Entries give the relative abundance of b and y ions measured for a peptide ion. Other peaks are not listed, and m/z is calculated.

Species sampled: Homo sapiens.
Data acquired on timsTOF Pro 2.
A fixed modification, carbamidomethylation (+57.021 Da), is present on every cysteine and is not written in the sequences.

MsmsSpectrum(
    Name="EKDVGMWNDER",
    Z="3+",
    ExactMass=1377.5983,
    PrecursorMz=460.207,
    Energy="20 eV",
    peak_list={304.16: (61.8, "y2"), 360.16: (96.8, "y5 2+"), 419.19: (90.1, "y3"), 423.69: (66.9, "b7 2+"), 472.24: (68.5, "b4"), 529.26: (35.4, "b5"), 533.23: (100.0, "y4"), 660.30: (95.3, "b6"), 719.31: (51.2, "y5"), 846.38: (47.6, "b7")}
)

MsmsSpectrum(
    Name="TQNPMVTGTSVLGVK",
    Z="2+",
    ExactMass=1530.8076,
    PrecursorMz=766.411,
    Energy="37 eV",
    peak_list={230.11: (64.4, "b2"), 303.20: (91.1, "y3"), 344.16: (98.0, "b3"), 572.25: (63.4, "b5"), 602.39: (100.0, "y6"), 671.32: (76.2, "b6"), 703.43: (57.4, "y7"), 760.46: (67.3, "y8"), 829.39: (74.3, "b8"), 861.50: (82.2, "y9"), 960.57: (81.2, "y10"), 1091.61: (26.7, "y11"), 1188.67: (88.1, "y12"), 1302.71: (83.2, "y13")}
)

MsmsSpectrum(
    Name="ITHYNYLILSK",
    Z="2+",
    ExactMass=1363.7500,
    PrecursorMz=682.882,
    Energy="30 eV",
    peak_list={347.23: (61.8, "y3"), 352.20: (100.0, "b3"), 515.26: (74.4, "b4"), 792.37: (63.3, "b6"), 850.50: (31.7, "y7"), 905.45: (62.8, "b7"), 1013.57: (31.2, "y8"), 1018.54: (49.8, "b8"), 1131.62: (41.7, "b9"), 1150.63: (58.3, "y9"), 1218.65: (49.2, "b10")}
)

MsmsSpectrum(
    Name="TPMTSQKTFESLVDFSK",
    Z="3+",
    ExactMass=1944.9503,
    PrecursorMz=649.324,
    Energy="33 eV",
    peak_list={381.21: (66.9, "y3"), 387.69: (100.0, "b7 2+"), 496.24: (49.2, "y4"), 595.31: (61.3, "y5"), 650.84: (70.2, "y11 2+"), 676.33: (82.3, "b12 2+"), 708.39: (72.6, "y6"), 758.39: (58.1, "y13 2+"), 774.38: (15.3, "b7"), 783.38: (51.6, "b14 2+"), 795.42: (66.1, "y7"), 808.91: (78.2, "y14 2+"), 874.43: (90.3, "y15 2+"), 875.43: (68.6, "b8"), 922.96: (85.5, "y16 2+"), 924.47: (94.3, "y8"), 1071.54: (58.9, "y9"), 1151.54: (37.1, "b10"), 1172.58: (66.9, "y10"), 1300.68: (39.5, "y11")}
)

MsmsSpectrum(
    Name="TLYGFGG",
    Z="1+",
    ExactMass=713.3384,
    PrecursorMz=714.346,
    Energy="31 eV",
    peak_list={280.13: (48.1, "y3"), 337.15: (51.9, "y4"), 378.20: (45.1, "b3"), 435.22: (43.2, "b4"), 500.21: (49.2, "y5"), 582.29: (100.0, "b5"), 613.30: (44.7, "y6"), 639.31: (3.8, "b6")}
)

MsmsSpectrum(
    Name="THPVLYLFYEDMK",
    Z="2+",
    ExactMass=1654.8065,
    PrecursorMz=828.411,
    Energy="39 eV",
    peak_list={239.11: (85.8, "b2"), 278.15: (81.9, "y2"), 336.17: (60.0, "b3"), 435.24: (58.1, "b4"), 522.22: (100.0, "y4"), 548.32: (76.1, "b5"), 711.38: (48.4, "b6"), 824.47: (49.7, "b7"), 832.35: (14.2, "y6"), 945.44: (35.5, "y7"), 1108.50: (36.1, "y8"), 1134.60: (31.0, "b9"), 1221.59: (44.5, "y9"), 1378.67: (27.7, "b11"), 1417.71: (5.8, "y11")}
)

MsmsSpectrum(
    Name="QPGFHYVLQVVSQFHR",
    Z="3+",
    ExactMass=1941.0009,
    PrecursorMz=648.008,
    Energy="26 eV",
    peak_list={535.77: (100.0, "b9 2+"), 587.30: (87.7, "y4"), 674.34: (58.2, "y5"), 773.41: (76.0, "y6"), 858.95: (82.2, "y14 2+"), 872.47: (16.4, "y7"), 1000.53: (43.1, "y8"), 1070.54: (71.2, "b9"), 1169.61: (37.0, "b10")}
)

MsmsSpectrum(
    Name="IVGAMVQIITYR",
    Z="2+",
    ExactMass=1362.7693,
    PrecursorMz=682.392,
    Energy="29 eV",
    peak_list={213.16: (15.7, "b2"), 270.18: (13.2, "b3"), 338.18: (31.5, "y2"), 341.22: (21.9, "b4"), 439.23: (34.7, "y3"), 472.26: (37.1, "b5"), 552.31: (52.3, "y4"), 571.33: (37.8, "b6"), 665.40: (28.7, "y5"), 699.39: (19.5, "b7"), 793.46: (74.8, "y6"), 812.47: (26.5, "b8"), 892.53: (75.3, "y7"), 925.55: (25.4, "b9"), 1023.57: (63.8, "y8"), 1026.60: (9.9, "b10"), 1094.60: (25.9, "y9"), 1151.62: (100.0, "y10"), 1250.69: (8.8, "y11")}
)

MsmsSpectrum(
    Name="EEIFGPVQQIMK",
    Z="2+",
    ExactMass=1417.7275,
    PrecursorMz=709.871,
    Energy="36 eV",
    peak_list={259.09: (76.9, "b2"), 372.18: (68.6, "b3"), 576.27: (64.5, "b5"), 647.35: (79.3, "y5"), 746.42: (51.2, "y6"), 843.48: (47.1, "y7"), 900.50: (100.0, "y8"), 1047.57: (93.4, "y9"), 1160.65: (48.8, "y10")}
)